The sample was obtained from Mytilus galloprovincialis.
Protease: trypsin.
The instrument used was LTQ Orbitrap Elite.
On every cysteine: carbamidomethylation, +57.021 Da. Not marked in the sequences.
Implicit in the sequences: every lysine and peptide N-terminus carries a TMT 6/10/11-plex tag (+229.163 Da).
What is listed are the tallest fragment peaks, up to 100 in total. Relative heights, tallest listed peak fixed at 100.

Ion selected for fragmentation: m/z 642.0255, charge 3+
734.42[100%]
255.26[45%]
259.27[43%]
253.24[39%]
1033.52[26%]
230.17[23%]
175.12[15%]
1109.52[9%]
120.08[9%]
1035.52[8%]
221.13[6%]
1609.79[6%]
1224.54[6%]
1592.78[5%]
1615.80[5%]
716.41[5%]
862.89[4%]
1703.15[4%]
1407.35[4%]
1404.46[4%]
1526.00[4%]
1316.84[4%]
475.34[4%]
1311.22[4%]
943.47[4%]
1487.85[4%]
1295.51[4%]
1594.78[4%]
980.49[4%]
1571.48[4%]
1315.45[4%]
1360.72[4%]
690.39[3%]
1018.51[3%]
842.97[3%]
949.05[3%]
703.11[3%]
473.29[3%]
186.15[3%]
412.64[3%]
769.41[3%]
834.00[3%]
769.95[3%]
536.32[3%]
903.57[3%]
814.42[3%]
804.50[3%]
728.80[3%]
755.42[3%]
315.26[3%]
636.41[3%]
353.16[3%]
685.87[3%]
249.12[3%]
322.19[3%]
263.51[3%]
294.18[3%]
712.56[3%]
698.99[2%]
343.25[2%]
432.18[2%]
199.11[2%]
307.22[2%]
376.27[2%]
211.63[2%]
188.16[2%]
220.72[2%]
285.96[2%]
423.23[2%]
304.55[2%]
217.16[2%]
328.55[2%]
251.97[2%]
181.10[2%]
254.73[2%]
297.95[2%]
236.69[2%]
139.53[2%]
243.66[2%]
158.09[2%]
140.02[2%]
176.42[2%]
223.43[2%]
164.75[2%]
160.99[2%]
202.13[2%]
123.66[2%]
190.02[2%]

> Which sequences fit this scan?
IKDEMDPTLTFR
Probability correct: 99%

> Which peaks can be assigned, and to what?
175.12 y1, 322.19 y2, 423.23 y3, 536.32 y4, 734.42 y6, 980.49 y8, 1109.52 y9, 343.25 b1, 158.09 y1-NH3, 716.41 y6-H2O, 685.87 b8-H2O^2, 315.26 a1, 120.08 Imm-F, 230.17 intact tag

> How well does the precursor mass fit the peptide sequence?
Calculated m/z: 642.0253; error: +0.3 ppm.